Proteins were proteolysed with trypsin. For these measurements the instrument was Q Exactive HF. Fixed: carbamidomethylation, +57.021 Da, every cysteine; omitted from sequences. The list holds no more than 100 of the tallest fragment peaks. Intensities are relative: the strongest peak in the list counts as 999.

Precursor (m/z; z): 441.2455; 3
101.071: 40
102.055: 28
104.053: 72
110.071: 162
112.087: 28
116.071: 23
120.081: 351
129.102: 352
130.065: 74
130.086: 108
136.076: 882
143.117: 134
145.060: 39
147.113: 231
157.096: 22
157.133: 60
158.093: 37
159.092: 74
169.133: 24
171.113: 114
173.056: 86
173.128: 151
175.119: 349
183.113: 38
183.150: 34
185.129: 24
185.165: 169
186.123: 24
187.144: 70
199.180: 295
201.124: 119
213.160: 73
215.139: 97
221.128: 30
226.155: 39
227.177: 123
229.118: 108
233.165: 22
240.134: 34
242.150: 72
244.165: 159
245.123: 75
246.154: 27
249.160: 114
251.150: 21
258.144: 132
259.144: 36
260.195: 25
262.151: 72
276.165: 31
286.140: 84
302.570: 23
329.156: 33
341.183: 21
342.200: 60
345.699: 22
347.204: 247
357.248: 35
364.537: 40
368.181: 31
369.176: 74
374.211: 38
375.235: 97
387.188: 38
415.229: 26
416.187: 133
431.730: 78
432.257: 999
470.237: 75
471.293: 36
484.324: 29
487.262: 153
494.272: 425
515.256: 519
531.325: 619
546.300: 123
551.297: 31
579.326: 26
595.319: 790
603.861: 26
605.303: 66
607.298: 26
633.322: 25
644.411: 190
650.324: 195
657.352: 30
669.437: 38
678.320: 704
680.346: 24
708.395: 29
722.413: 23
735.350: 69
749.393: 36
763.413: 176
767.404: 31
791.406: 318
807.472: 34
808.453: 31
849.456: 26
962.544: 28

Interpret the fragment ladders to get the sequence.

The 3+ precursor at m/z 441.2455 corresponds to a neutral mass of 1320.715 Da.

The y ions, taken from the C-terminus, build up from water plus a proton (19.018):
y1 175.119: +156.101 = R
y2 262.151: +87.032 = S
y3 375.235: +113.084 = L/I
y4 432.257: +57.022 = G
y5 531.325: +99.068 = V
y6 644.411: +113.086 = L/I
y7 807.472: +163.061 = Y
Subtract the last y ion from the whole peptide (MH+): 514.25 = a gap, left open

In the b series, reading runs from the N-terminus and begins at a proton (1.007):
b? 329.156: +328.149 = a gap, left open
b? 416.187: +87.031 = S
b? 515.256: +99.069 = V
b? 678.320: +163.064 = Y
b? 791.406: +113.086 = L/I

Result: [328.149 Da]SVYLVGLSR, incomplete where a mass is shown. L stands for leucine or isoleucine, which have the same mass.

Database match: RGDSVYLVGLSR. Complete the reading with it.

The gap of 328.149 is RGD, calculated 328.150.
Calculated mass 1320.715 Da; observed 1320.715 Da.

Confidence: 99%
Ions assigned:
* 112.087 = Imm-R-NH3
* 129.102 = int VG-CO
* 136.076 = Imm-Y
* 143.117 = int GL-CO
* 157.096 = int VG
* 158.093 = y1-NH3
* 171.113 = int GL
* 173.128 = int LS-CO
* 175.119 = y1
* 183.113 = int LS-H2O
* 185.165 = int LV-CO
* 201.124 = int LS
* 213.160 = int LV
* 240.134 = int GLS-H2O
* 245.123 = y2-NH3
* 258.144 = int GLS
* 262.151 = y2
* 329.156 = b3
* 375.235 = y3
* 415.229 = y4-NH3
* 416.187 = b4
* 432.257 = y4
* 487.262 = a5
* 515.256 = b5
* 531.325 = y5
* 644.411 = y6
* 650.324 = a6
* 678.320 = b6
* 763.413 = a7
* 791.406 = b7
* 807.472 = y7
Another precursor seems to contribute: DGLTFATR/2 at m/z 440.73, with b2 173.056, y2 276.165, b3 286.140, y3 347.204, b4 387.188, y4 494.272, y5 595.319